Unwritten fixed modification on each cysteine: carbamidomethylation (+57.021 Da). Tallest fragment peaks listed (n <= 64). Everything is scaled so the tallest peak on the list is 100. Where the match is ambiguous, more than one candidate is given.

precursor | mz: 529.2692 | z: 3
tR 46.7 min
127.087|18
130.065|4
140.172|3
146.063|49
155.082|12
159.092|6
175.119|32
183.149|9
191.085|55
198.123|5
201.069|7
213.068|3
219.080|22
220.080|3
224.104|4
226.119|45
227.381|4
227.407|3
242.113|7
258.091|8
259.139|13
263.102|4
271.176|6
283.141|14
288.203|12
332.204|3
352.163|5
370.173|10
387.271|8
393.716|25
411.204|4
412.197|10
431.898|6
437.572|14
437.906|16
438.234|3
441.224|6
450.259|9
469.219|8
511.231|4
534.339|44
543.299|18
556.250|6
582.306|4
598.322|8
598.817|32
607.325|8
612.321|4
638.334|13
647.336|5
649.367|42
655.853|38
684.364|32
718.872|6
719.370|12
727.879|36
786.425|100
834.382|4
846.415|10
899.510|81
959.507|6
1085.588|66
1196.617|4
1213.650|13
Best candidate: MSGPQWLHDFVLR [0.99]
Modified residues: none
Formula: C73H108N20O18S
Theoretical neutral mass: 1584.7871 Da
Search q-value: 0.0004
From protein: UDP-N-acetylmuramate--L-alanyl-gamma-D-glutamyl-meso-2,6-diaminoheptandioate ligase (mpl, P37773)
Protein's organism: Escherichia coli
Termini: one end was not made by the enzyme
Assignments: internal-GP-CO 127.087, internal-GP 155.082, Imm-W 159.092, y1 175.119, a2 191.085, internal-PQ-CO 198.123, b2-H2O 201.069, b2 219.080, b2 isotope 220.080, internal-SGP-H2O 224.104, internal-PQ 226.119, internal-SGP 242.113, b3-H2O 258.091, internal-DF 263.102, y2-NH3 271.176, internal-GPQ 283.141, y2 288.203, internal-SGPQ 370.173, y3 387.271, y6++ 393.716, internal-PQW 412.197, y10+++ 437.572, y10+++ isotope 437.906, y7++ 450.259, b8++ 469.219, y4 534.339, y8++ 543.299, y9-H2O++ 598.322, y9-NH3++ 598.817, y9++ 607.325, y10-NH3++ 647.336, y5 649.367, y10++ 655.853, y11++ 684.364, y12-H2O++ 718.872, y12-NH3++ 719.370, y12++ 727.879, y6 786.425, y7 899.510, y8 1085.588, y9-NH3 1196.617, y9 1213.650

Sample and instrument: Organisms in this study: Escherichia coli and Saccharomyces cerevisiae. Peptides were produced with trypsin as the protease. The mass spectrometer used was Orbitrap Exploris 480, with HCD as the fragmentation method.